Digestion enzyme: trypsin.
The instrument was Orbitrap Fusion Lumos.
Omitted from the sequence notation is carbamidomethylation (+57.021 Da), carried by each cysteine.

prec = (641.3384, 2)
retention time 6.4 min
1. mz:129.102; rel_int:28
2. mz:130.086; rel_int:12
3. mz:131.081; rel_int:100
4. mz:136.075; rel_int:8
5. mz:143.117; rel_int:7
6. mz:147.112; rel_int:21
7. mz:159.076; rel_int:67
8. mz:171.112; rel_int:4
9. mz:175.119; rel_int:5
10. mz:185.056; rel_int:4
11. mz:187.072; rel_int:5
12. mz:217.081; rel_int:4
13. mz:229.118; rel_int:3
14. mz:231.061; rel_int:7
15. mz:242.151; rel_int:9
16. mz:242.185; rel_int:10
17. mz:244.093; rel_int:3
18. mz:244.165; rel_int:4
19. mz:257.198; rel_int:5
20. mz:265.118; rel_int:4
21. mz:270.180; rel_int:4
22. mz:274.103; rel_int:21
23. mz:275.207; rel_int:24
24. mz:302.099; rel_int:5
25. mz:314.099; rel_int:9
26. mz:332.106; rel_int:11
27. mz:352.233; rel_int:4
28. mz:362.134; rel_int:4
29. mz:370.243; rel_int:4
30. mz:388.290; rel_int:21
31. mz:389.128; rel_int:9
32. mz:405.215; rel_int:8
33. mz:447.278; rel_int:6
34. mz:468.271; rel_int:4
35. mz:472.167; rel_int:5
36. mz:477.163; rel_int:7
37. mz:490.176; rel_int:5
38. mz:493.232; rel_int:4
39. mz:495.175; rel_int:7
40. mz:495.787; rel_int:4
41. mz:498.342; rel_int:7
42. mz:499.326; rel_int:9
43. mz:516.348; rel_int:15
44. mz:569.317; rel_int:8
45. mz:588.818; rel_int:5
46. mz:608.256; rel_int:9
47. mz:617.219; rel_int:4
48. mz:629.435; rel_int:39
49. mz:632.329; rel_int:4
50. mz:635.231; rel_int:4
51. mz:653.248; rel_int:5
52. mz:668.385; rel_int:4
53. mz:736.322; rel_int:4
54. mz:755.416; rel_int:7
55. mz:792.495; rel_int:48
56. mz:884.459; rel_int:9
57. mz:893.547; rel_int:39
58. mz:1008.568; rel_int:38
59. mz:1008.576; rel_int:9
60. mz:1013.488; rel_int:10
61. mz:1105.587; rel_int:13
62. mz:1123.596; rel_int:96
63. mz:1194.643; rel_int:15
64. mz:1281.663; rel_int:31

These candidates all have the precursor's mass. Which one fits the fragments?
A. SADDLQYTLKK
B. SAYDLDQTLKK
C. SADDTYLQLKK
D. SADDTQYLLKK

Best fit: C
Tally of matched b and y ions: 11 for A, 6 for B, 16 for C and 13 for D.

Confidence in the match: 0.99
Interpreted peaks: y1+ = 147.112; y2+ = 275.207; y3+ = 388.290; y4+ = 516.348; y5+ = 629.435; y6+ = 792.495; y7+ = 893.547; y7++ = 447.278; y8+ = 1008.576; y9+ = 1123.596; y10+ = 1194.643; b2+ = 159.076; b3+ = 274.103; b4+ = 389.128; b5+ = 490.176; b6+ = 653.248; y1-H2O+ = 129.102; y1-NH3+ = 130.086; y2-H2O+ = 257.198; y4-H2O+ = 498.342; y4-NH3+ = 499.326; y8-H2O++ = 495.787; y9-H2O+ = 1105.587; y10-H2O++ = 588.818; b5-H2O+ = 472.167; b6-H2O+ = 635.231; a2+ = 131.081; parent-H2O++ = 632.329; parent+ = 1281.663; internal-AD = 187.072; internal-DT = 217.081; internal-DD = 231.061; internal-LQ = 242.151; internal-LK = 242.185; internal-TY = 265.118; internal-ADD = 302.099; internal-DDT-H2O = 314.099; internal-DDT = 332.106; internal-QLK = 370.243; internal-YLQ = 405.215; internal-DTYL = 493.232; internal-DDTY = 495.175; Y immonium = 136.075